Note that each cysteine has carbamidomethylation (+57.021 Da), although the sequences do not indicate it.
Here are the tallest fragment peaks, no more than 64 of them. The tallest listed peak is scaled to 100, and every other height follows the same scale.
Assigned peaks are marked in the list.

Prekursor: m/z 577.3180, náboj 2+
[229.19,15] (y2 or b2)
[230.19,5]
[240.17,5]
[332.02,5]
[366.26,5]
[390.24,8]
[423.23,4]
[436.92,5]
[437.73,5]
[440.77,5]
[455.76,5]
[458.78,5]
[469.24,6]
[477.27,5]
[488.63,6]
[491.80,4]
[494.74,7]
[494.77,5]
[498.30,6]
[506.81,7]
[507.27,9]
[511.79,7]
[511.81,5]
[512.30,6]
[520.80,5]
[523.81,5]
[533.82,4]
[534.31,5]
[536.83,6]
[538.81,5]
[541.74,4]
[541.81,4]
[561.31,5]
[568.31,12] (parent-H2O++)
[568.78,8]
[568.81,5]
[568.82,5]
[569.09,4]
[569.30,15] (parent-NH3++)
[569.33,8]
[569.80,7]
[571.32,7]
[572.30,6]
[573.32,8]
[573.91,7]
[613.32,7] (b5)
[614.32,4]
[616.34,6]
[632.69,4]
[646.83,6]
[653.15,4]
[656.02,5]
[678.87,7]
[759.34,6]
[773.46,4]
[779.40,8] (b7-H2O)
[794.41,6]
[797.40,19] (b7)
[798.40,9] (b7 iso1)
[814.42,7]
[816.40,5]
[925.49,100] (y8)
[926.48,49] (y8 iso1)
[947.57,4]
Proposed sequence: LDRNNPSKPL 99%
Molecular formula: C49H84N16O16; Theoretical neutral mass: 1152.6251 Da; Error: -3.2 ppm; Bond coverage: 3 of 9; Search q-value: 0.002; Organism: Homo sapiens; Measured neutral mass: 1152.621 Da

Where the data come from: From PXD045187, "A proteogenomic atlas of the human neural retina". This one is from Homo sapiens. The sample: material: neural retina; clinical group: healthy (no visual impairment). The proteins had been digested by chymotrypsin. Run on timsTOF Pro 2. Fragment masses are of low resolution, good to about 0.5 m/z.